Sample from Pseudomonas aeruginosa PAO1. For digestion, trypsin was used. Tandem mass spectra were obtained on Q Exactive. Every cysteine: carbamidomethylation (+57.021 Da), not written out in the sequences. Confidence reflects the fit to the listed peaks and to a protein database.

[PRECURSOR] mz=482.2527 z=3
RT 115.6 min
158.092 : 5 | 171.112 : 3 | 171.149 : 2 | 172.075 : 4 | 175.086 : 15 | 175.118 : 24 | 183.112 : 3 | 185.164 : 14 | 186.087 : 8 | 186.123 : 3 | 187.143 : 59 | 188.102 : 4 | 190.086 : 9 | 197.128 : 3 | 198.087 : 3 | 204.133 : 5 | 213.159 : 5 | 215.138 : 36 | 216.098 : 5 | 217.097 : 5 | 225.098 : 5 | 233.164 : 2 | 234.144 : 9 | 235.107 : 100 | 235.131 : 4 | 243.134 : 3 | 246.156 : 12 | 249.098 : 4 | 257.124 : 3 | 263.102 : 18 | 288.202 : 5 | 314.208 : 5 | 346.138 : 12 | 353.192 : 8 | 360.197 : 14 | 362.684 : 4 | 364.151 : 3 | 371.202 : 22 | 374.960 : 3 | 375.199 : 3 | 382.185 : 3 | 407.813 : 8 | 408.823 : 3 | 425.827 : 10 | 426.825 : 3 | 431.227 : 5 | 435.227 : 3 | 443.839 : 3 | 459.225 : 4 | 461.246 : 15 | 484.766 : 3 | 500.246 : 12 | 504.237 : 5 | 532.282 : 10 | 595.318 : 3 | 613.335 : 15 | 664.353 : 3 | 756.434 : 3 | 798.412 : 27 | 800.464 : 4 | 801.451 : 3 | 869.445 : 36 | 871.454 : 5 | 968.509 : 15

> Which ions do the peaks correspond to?
234.144: y2+ +SK, 371.202: y3+ +H, 500.246: y4+ +E, 613.335: y5+ +L, 798.412: y7+ +GQ, 869.445: y8+ +A, 435.227: y8++, 968.509: y9+ +V, 484.766: y9++, 263.102: b2+ +DF, 364.151: b3+ +T, 353.192: y3-H2O+, 595.318: y5-H2O+, 362.684: y6-NH3++, 346.138: b3-H2O+, 459.225: b4-H2O+, 235.107: a2+, 158.092: GQ-CO internal, 171.112: VA internal, 185.164: LV-CO internal, 186.087: GQ internal, 187.143: TL-CO internal, 197.128: TL-H2O internal, 213.159: LV internal, 215.138: TL internal, 225.098: HS internal, 243.134: LE internal, 257.124: AGQ internal, 314.208: TLV internal

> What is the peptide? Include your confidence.
DFTLVAGQLEHSK, 0.99

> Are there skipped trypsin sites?
Zero missed sites.

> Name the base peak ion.
You are looking at a2+ at m/z 235.107, which corresponds to the first 2 residues (DF), charge 1+, minus CO.

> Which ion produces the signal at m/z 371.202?
At m/z 371.202: y3+, corresponding to the last 3 residues (HSK), charge 1+.

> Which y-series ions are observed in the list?
y2, y3, y4, y5, y7, y8 and y9.